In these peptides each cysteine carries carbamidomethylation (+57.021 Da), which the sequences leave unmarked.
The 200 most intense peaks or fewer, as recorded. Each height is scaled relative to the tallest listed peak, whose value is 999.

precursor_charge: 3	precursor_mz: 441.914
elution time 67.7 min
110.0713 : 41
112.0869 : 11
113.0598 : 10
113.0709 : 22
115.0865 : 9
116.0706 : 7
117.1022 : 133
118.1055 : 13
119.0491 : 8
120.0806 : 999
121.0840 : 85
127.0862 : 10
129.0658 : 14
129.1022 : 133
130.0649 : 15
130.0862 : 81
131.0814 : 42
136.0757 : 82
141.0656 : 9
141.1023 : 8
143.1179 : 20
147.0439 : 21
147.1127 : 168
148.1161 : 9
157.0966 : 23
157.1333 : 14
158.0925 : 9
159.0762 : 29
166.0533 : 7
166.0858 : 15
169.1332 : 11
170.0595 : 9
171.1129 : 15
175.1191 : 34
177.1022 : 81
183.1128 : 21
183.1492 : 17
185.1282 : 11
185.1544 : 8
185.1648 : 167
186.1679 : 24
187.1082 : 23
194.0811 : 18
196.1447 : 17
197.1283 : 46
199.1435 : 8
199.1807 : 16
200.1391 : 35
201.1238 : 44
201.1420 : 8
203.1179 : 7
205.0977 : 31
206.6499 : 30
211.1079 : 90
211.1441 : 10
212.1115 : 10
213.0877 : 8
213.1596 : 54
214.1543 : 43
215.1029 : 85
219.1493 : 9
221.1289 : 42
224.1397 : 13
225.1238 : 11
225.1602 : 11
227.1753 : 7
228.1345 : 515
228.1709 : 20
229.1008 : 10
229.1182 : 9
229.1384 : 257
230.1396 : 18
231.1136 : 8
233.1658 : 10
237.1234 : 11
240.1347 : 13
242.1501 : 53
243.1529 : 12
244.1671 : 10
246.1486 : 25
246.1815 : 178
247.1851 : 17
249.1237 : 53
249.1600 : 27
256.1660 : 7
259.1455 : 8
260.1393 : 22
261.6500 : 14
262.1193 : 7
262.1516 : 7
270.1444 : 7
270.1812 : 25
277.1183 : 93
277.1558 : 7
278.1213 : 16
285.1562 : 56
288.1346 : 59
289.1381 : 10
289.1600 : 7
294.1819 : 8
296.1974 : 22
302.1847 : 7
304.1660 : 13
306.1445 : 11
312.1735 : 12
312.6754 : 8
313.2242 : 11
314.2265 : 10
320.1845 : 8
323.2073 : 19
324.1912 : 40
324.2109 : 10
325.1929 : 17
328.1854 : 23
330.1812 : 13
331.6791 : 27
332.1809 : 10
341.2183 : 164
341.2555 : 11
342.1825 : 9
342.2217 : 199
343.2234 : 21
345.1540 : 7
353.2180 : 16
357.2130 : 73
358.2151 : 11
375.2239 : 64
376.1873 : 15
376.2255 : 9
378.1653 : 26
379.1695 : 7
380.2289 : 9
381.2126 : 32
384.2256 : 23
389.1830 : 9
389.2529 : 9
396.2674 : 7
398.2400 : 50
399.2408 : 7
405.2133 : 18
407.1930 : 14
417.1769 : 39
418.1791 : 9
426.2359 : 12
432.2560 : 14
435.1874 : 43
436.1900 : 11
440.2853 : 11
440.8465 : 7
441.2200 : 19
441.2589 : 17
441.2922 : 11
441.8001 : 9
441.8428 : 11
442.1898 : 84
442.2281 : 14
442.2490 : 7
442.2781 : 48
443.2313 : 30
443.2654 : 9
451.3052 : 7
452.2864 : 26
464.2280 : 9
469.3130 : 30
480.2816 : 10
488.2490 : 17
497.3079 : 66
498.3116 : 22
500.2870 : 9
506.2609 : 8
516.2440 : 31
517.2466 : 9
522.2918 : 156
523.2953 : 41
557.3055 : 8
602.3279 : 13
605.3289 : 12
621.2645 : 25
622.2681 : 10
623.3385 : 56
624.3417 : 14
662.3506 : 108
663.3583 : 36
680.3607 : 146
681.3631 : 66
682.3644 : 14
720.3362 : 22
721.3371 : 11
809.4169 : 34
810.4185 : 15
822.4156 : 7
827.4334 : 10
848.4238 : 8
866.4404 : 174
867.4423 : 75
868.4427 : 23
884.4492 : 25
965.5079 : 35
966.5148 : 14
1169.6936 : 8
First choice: VQLVGFGTFEVK
Match confidence: 0.99
Modified residues: none
Formula: C63H98N14O17
Calculated mass: 1322.7234 Da
Intensity explained: 68%
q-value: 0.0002
From protein: Integration host factor subunit alpha (GQ588_01185, A0A857DEZ4)
Location: 42-53
Precursor neutral mass: 1322.720 Da
Peaks accounted for: imm(F) = 120.0806, imm(F) 13C = 121.0840, y1-H2O = 129.1022, y1-NH3 = 130.0862, int. GT-CO = 131.0814, int. GT-H2O = 141.0656, y1 = 147.1127, y1 13C = 148.1161, int. VG = 157.0966, int. GT = 159.0762, int. GF-CO = 177.1022, int. LV-CO = 185.1648, int. LV-CO 13C = 186.1679, a2 = 200.1391, int. EV-CO = 201.1238, a2 13C = 201.1420, int. GF = 205.0977, b2-NH3 = 211.1079, b2-NH3 13C = 212.1115, int. LV = 213.1596, int. QL-CO = 214.1543, int. TF-CO = 221.1289, b2 = 228.1345, y2-H2O = 228.1709, int. EV = 229.1182, int. TF-H2O = 231.1136, int. QL = 242.1501, int. QL 13C = 243.1529, y2 = 246.1815, y2 13C = 247.1851, int. TF = 249.1237, y4^2 = 261.6500, int. GFG = 262.1193, y4^2 13C = 262.1516, int. LVG = 270.1812, int. FE = 277.1183, int. FE 13C = 278.1213, int. FGT-H2O = 288.1346, int. FGT-H2O 13C = 289.1381, int. VGF = 304.1660, int. FGT = 306.1445, y5^2 = 312.1735, y5^2 13C = 312.6754, a3 = 313.2242, b3-H2O = 323.2073, b3-NH3 = 324.1912, b3-NH3 13C = 325.1929, y6-H2O^2 = 331.6791, y6-H2O^2 13C = 332.1809, b3 = 341.2183, y3-H2O = 357.2130, y3-H2O 13C = 358.2151, y3 = 375.2239, int. FEV = 376.1873, y3 13C = 376.2255, int. TFE = 378.1653, int. TFE 13C = 379.1695, int. QLVG = 398.2400, int. QLVG 13C = 399.2408, y7-H2O^2 = 405.2133, int. GTFE = 435.1874, int. GTFE 13C = 436.1900, b4 = 440.2853, a5 = 469.3130, b5-NH3 = 480.2816, b5 = 497.3079, b5 13C = 498.3116, y4 = 522.2918, y4 13C = 523.2953, y5-H2O = 605.3289, y5 = 623.3385, y5 13C = 624.3417, y6-H2O = 662.3506, y6-H2O 13C = 663.3583, y6 = 680.3607, y6 13C = 681.3631, y6 13C2 = 682.3644, y7-H2O = 809.4169, y7-H2O 13C = 810.4185, y7 = 827.4334, y8-H2O = 866.4404, y8-H2O 13C = 867.4423, y8-H2O 13C2 = 868.4427, y8 = 884.4492, y9-H2O = 965.5079, y9-H2O 13C = 966.5148

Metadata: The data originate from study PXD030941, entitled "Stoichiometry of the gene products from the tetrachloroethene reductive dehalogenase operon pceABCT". Species of origin: Dehalobacter restrictus. Cleavage enzyme: trypsin. Tandem mass spectra were obtained on Orbitrap Exploris 480 by means of HCD fragmentation.